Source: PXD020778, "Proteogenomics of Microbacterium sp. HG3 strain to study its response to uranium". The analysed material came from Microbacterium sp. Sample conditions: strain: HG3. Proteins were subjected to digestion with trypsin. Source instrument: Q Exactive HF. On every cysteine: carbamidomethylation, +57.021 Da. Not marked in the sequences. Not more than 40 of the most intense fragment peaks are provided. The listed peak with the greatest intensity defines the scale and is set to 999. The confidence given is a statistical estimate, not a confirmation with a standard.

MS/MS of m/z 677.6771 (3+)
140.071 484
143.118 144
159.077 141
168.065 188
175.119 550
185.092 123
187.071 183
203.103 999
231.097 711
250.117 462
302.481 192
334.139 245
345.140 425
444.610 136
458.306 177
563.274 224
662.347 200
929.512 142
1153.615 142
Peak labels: 203.10 is a2+; 231.10 is b2+; 175.12 is y1+; 345.14 is b3+; 662.35 is y12++; 187.07 is DA internal; 458.31 is y4+; 1153.62 is y10+; 929.51 is y8+; 159.08 is DA-CO internal
Match: TENYLSGLSHQDLDAVLR (fairly confident, 90%)
Mods: none
Intensity explained: 63%
Neutral mass: 2030.009 Da